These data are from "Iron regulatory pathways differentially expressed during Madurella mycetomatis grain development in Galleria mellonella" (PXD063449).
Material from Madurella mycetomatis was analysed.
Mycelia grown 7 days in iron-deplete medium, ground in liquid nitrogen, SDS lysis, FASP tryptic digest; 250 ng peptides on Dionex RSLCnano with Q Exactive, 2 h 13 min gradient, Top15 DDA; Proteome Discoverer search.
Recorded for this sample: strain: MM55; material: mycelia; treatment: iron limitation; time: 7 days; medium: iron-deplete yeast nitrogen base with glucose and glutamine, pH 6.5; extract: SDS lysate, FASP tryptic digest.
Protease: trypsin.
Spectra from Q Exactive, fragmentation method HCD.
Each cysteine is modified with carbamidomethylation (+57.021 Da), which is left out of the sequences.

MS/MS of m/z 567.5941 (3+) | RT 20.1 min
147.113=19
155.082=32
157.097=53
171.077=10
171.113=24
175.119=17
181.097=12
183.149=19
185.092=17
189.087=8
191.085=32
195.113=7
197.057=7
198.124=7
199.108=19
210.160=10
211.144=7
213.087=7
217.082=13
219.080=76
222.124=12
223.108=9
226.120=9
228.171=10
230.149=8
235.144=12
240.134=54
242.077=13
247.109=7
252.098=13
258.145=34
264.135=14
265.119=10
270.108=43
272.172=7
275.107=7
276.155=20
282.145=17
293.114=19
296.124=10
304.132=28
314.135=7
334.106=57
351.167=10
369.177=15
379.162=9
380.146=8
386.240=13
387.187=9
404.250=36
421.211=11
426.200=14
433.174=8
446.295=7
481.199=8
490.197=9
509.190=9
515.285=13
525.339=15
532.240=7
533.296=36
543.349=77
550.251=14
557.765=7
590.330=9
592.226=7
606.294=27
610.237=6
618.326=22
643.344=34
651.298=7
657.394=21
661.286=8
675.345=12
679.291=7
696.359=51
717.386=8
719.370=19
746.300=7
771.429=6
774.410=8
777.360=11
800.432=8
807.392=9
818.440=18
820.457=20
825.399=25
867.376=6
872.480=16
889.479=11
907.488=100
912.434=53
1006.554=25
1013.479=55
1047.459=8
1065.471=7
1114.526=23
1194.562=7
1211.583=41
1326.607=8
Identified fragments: 334.106 (internal M(+15.99)AD), 1013.479 (y8), 240.134 (b3-CH4SO), 157.097 (b2), 912.434 (y7), 696.359 (y5), 1211.583 (y10), 533.296 (y4), 404.250 (y3), 258.145 (y2-H2O), 304.132 (b3), 606.294 (y10^2), 825.399 (y6), 1114.526 (y9), 276.155 (y2), 147.113 (y1), 369.177 (internal EKE-H2O), 550.251 (internal EYEK), 426.200 (b5-CH4SO), 386.240 (y3-H2O), 515.285 (y4-H2O), 421.211 (internal YEK), 296.124 (internal DPT-H2O), 509.190 (internal SEYE), 387.187 (internal EKE), 807.392 (y6-H2O), 490.197 (b5), 1326.607 (y11), 433.174 (internal VM(+15.99)AD), 380.146 (internal SEY), 314.135 (internal DPT), 557.765 (y9^2), 679.291 (internal PTTSEY), 1194.562 (y10-NH3)
Hits:
1. GVM(+15.99)ADPTTSEYEKEK, high
Cleavages seen: 13 of 14
Protein: Heat shock protein 60 (MMYC01_201385, A0A175WCI9)
Position in protein: 377-391
Measured neutral mass: 1699.760 Da
Order not fixed by the main ion series: G1-V2